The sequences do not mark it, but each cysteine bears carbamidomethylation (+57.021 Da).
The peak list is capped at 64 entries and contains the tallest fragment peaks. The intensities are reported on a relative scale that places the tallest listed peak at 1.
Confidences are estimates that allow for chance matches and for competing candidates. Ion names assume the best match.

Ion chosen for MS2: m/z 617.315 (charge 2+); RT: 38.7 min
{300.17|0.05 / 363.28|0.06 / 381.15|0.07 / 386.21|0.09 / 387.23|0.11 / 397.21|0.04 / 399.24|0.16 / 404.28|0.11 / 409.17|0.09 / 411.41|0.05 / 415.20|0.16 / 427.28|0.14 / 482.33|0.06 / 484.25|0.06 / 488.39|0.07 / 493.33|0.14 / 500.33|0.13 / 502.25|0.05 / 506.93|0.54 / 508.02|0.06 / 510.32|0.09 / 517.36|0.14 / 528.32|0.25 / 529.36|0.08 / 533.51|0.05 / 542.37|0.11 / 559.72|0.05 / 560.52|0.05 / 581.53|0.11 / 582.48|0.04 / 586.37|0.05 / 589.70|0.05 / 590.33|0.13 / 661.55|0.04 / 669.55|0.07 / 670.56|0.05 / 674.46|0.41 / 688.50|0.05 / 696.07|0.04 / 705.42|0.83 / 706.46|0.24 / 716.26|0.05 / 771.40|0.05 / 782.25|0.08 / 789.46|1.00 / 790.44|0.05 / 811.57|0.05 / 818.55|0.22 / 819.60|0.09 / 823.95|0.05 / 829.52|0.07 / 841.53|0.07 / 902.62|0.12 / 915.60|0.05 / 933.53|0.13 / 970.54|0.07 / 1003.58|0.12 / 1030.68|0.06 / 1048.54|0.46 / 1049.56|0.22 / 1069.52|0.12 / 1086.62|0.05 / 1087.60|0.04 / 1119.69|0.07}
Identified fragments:
404.28 y3
517.36 y4
705.42 y6
818.55 y7
933.53 y8
1048.54 y9
1119.69 y10
560.52 y10^2
300.17 b3
415.20 b4
528.32 b5
716.26 b7
829.52 b8
1086.62 b10
386.21 y3-18
915.60 y8-18
397.21 b4-18
510.32 b5-18
811.57 b8-18
1069.52 b10-17
387.23 a4 or y3-17
500.33 y4-17 or a5
529.36 b5 iso1
706.46 y6 iso1
819.60 y7 iso1
1049.56 y9 iso1
Proposed sequence: LADDLSTLQEK selected as M+1 (90%)
Intensity explained: 47%
Bonds covered: 8 of 10
Protein match: Nuclear mitotic apparatus protein 1 (NUMA1, Q14980)
Location: 898-908
Protein's organism: Homo sapiens
Measured neutral mass: 1232.615 Da (M+1 peak)
Order not shown by the fragments: S6-T7, Q9-E10

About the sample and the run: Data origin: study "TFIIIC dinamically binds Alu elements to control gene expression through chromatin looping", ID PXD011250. The sample was obtained from Homo sapiens. Sample conditions: extract: chromatin immunoprecipitation, on-bead tryptic digest. Digested with trypsin. Note that the data were acquired on LTQ Orbitrap Velos with CID fragmentation. Fragment tolerance: 0.5 m/z.